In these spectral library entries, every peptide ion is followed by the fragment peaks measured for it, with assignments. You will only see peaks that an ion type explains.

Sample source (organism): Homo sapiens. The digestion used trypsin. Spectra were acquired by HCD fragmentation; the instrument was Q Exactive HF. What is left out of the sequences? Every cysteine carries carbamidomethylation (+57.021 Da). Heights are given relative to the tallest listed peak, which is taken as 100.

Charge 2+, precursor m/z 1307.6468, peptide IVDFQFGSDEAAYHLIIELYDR
    185.165:19 a(2)
    213.160:18 b(2)
    235.108:14 AY internal
    263.104:13 DF internal
    276.135:23 FQ internal
    290.146:9 y(2)
    328.188:54 b(3)
    391.160:26 DFQ internal
    447.264:18 a(4)
    453.210:24 y(3)
    475.258:16 b(4)
    490.231:11 VDFQ internal
    566.294:38 y(4)
    603.315:21 b(5)
    695.336:55 y(5)
    750.386:12 b(6)
    807.404:8 b(7)
    808.420:83 y(6)
    921.505:69 y(7)
    932.961:10 y(16)^2
    933.458:13 y(16)^2+i
    1006.495:25 y(17)^2
    1034.592:55 y(8)
    1062.015:18 y(18)-NH3^2
    1144.064:27 y(19)^2
    1171.650:80 y(9)
    1201.568:18 y(20)^2
    1280.585:8 b(12)
    1298.646:15 parent-H2O^2
    1299.142:29 parent-NH3^2
    1334.715:62 y(10)
    1405.751:57 y(11)
    1476.789:44 y(12)
    1580.708:27 b(14)
    1587.824:9 y(13)-H2O
    1605.833:39 y(13)
    1693.801:29 b(15)
    1720.863:30 y(14)
    1789.859:8 b(16)-NH3
    1806.899:26 b(16)
    1807.894:51 y(15)
    1864.926:100 y(16)
    1919.970:14 b(17)
    2011.989:74 y(17)
    2049.003:10 b(18)
    2123.007:12 y(18)-NH3
    2140.067:12 y(18)
    2440.204:9 b(21)
P(correct): 0.99

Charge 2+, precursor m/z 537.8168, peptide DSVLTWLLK
    84.081:7 imm K-NH3
    86.097:44 imm L/I
    88.040:8 a(1)
    129.102:11 y(1)-H2O
    130.086:9 y(1)-NH3
    147.113:24 y(1)
    159.092:11 imm W
    159.113:11 SV-CO internal
    175.071:51 a(2)
    185.056:12 b(2)-H2O
    185.165:17 VL-CO internal
    187.108:6 SV internal
    203.066:44 b(2)
    213.160:8 VL internal
    215.139:4 LT internal
    242.187:4 y(2)-H2O
    260.141:2 TW-CO internal
    260.197:30 y(2)
    272.176:5 WL-CO internal
    274.138:4 a(3)
    284.125:64 b(3)-H2O
    288.135:17 TW internal
    300.169:6 WL internal
    302.135:18 b(3)
    373.281:21 y(3)
    383.207:19 LTW-H2O internal
    401.218:36 LTW internal
    413.254:3 WLL internal
    427.781:4 y(7)-H2O^2
    498.255:3 b(5)-H2O
    500.289:2 VLTW internal
    514.303:19 LTWL internal
    559.360:24 y(4)
    660.408:71 y(5)
    755.483:11 y(6)-H2O
    773.492:100 y(6)
    872.561:24 y(7)
P(correct): 0.99